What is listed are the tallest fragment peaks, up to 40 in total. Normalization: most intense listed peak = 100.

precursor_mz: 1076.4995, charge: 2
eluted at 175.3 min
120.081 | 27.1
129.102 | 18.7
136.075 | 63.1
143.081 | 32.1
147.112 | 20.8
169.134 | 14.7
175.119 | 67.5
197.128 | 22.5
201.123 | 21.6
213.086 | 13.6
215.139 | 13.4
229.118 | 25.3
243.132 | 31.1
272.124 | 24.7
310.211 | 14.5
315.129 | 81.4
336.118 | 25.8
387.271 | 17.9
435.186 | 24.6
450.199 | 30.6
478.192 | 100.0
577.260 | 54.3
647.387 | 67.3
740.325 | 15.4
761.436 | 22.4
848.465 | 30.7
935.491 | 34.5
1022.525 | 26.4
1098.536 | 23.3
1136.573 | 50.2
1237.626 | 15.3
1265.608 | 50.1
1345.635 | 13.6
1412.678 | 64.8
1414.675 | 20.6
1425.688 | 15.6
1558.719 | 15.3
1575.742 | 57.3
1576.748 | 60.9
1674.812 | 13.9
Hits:
- [Carbamyl]-VGDYVYFENSSSNPYLVR (confidence 99%)
Theoretical neutral mass: 2150.9909 Da
Error: -3.0 ppm
Intensity explained: 77%
Cleavages seen: 14 of 17
Protein match: Metastasis-associated protein MTA2 (MTA2, O94776)
Protein's organism: Homo sapiens
Fragment annotation: y1 175.119, y3 387.271, y5 647.387, y6 761.436, y7 848.465, y8 935.491, y9 1022.525, y10 1136.573, y11 1265.608, y12 1412.678, y13 1575.742, y14 1674.812, b1 143.081, b3 315.129, b4 478.192, b5 577.260, b6 740.325, y13-NH3 1558.719, a4 450.199, int GDY 336.118, int GDYV 435.186, Imm-F 120.081, Imm-Y 136.075, y13 isotope 1576.748

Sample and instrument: The material is from Homo sapiens. Recorded for this sample: run type: fraction series; strain: HEK293; material: cells; dose: 250 µg peptide; fraction: 01. The proteins had been digested by trypsin. Dissociation method: HCD.